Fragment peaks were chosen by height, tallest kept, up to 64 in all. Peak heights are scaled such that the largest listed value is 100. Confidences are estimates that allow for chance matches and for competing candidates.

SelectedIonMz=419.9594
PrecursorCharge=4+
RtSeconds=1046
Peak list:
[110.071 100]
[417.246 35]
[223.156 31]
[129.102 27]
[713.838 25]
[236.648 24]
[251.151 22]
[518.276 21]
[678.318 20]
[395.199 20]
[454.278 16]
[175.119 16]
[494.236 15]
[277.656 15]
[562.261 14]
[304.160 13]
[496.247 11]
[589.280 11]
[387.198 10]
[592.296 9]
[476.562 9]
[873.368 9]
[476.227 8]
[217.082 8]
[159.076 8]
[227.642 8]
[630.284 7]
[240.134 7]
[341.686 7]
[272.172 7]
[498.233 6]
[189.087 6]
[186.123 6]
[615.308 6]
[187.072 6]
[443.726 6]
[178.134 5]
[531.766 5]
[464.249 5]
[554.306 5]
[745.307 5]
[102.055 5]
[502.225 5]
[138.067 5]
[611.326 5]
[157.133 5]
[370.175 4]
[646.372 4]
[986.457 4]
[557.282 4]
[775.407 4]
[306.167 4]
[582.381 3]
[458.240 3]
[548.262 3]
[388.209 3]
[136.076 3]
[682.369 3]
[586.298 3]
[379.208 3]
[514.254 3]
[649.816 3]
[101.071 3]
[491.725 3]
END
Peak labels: y1 +R (175.119), y4 +PVM[Oxidation] (518.276), y5 +K (646.372), y6 +E (775.407), y6++ (388.209), y8++ +SE (496.247), y9++ +A (531.766), y10++ +D (589.280), b2 +GK (186.123), b4 +NS (387.198), b6 +ID (615.308), y4-CH4SO (454.278), y6-H2O++ (379.208), y7-H2O++ (443.726), y8-CH4SO++ (464.249), y10-CH4SO++ (557.282), b4-NH3 (370.175), a3 (272.172), immonium E (102.055)
Top candidate: GKNSIDASEEKPVM[Oxidation]R
Conf.: 90%
Close rivals: -
Modified residues: oxidation on M14
Calculated mass: 1675.8199 Da
Precursor error: -6.8 ppm
Bonds covered: 9 of 14
Source protein: Lymphoid-specific helicase (HELLS, Q9NRZ9)
Position in protein: 112-126
Species: Homo sapiens

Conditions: Organism: Homo sapiens. Sample details: strain: HEK293T; material: cells, anti-FLAG immunoprecipitate (DVL3 gel band); genotype: FLAG-DVL3 overexpression; treatment: PLK1 co-expression; extract: TiO2 phosphopeptide enrichment. Digested with trypsin. For these measurements the instrument was LTQ Orbitrap Elite and fragmentation was done by HCD.